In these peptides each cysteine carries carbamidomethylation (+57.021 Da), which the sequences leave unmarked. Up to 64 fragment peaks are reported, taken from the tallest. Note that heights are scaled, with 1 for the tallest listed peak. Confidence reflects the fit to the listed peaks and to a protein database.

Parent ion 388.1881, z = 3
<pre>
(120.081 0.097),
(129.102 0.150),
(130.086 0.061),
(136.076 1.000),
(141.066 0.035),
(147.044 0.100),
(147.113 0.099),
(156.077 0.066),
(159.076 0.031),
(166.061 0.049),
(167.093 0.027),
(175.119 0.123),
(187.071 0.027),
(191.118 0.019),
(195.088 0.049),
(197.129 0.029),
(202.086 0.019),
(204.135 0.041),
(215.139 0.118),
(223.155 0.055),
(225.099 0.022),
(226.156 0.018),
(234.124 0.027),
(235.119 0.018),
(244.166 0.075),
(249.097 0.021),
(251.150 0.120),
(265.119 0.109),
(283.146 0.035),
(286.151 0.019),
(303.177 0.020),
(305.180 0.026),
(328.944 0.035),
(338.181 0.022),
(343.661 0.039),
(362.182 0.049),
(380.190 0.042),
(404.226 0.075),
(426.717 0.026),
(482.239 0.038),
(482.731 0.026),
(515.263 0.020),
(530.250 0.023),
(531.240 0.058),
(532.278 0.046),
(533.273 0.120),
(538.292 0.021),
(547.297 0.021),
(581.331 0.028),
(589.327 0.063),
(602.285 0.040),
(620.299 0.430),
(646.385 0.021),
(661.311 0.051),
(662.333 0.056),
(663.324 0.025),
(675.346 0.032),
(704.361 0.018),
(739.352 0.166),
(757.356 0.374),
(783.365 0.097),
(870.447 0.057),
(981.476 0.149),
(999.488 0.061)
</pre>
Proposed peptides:
1. YELHSETQR | firm
PTMs: none; Calculated mass: 1161.5415 Da; Precursor mass error: +0.9 ppm; Matched intensity: 62%; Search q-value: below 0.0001; Source protein: Laminin subunit alpha-5 (LAMA5, O15230); Location: 1714-1722; Measured neutral mass: 1161.542 Da; Residues whose order the peaks leave open: none
Peak assignments: 136.08 = Imm-Y | 175.12 = y1 | 223.16 = internal-LH-28 | 225.10 = internal-HS | 251.15 = internal-LH | 265.12 = a2 | 286.15 = y2-17 | 303.18 = y2 | 338.18 = internal-LHS | 362.18 = internal-ELH-18 | 380.19 = internal-ELH | 404.23 = y3 | 426.72 = y7-18^2 | 515.26 = y4-18 | 533.27 = y4 | 602.29 = y5-18 | 620.30 = y5 | 739.35 = y6-18 | 757.36 = y6 | 870.45 = y7 | 981.48 = y8-18 | 999.49 = y8

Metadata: Sampled organism(s): Homo sapiens. Sample details: material: laser-microdissected glomeruli (FFPE kidney biopsy). The enzyme used for digestion was trypsin.